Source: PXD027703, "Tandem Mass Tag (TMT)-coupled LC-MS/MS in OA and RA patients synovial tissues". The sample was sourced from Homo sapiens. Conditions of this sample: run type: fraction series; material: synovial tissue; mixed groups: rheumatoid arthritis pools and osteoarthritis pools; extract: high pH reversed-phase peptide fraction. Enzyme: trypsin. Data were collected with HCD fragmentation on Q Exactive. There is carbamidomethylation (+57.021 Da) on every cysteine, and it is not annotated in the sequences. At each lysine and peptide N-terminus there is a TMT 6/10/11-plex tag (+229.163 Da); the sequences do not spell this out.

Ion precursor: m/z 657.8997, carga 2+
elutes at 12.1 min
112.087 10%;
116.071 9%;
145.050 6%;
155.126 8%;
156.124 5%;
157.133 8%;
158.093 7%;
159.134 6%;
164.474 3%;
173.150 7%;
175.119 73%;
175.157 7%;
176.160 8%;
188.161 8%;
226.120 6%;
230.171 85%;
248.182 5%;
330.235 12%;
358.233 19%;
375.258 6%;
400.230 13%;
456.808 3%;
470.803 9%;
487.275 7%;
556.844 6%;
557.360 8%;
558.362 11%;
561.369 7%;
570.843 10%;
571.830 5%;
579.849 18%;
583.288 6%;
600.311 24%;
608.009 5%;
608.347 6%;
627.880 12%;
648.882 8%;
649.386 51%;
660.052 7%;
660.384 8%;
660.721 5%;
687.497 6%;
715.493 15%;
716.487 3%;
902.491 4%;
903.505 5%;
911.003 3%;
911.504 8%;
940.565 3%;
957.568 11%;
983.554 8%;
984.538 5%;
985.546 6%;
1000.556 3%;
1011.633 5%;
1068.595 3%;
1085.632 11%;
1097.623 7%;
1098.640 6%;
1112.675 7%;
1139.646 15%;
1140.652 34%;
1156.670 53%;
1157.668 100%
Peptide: QKPQAER
Confidence: 0.90
Other contenders: n/a
Modifications: only the fixed ones
Mass error: +2.1 ppm
Bonds covered: 5 of 6
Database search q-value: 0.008
Precursor neutral mass: 1313.785 Da
Stretches of unproven order: P3-Q4
Fragment assignments:
112.087 10% R-NH3 immonium;
116.071 9% ?;
145.050 6% ?;
155.126 8% ?;
156.124 5% ?;
157.133 8% ?;
158.093 7% y1-NH3;
159.134 6% ?;
164.474 3% ?;
173.150 7% ?;
175.119 73% y1;
175.157 7% ?;
176.160 8% ?;
188.161 8% ?;
226.120 6% ?;
230.171 85% whole tag;
248.182 5% ?;
330.235 12% a1;
358.233 19% b1;
375.258 6% ?;
400.230 13% ?;
456.808 3% ?;
470.803 9% b4++;
487.275 7% ?;
556.844 6% ?;
557.360 8% ?;
558.362 11% ?;
561.369 7% ?;
570.843 10% b6++;
571.830 5% ?;
579.849 18% ?;
583.288 6% y5-NH3;
600.311 24% y5;
608.009 5% ?;
608.347 6% ?;
627.880 12% ?;
648.882 8% ?;
649.386 51% prec-NH3++;
660.052 7% ?;
660.384 8% ?;
660.721 5% ?;
687.497 6% a2;
715.493 15% b2;
716.487 3% ?;
902.491 4% ?;
903.505 5% ?;
911.003 3% ?;
911.504 8% ?;
940.565 3% ?;
957.568 11% y6;
983.554 8% ?;
984.538 5% ?;
985.546 6% ?;
1000.556 3% ?;
1011.633 5% b5;
1068.595 3% ?;
1085.632 11% ?;
1097.623 7% ?;
1098.640 6% ?;
1112.675 7% ?;
1139.646 15% ?;
1140.652 34% ?;
1156.670 53% ?;
1157.668 100% ?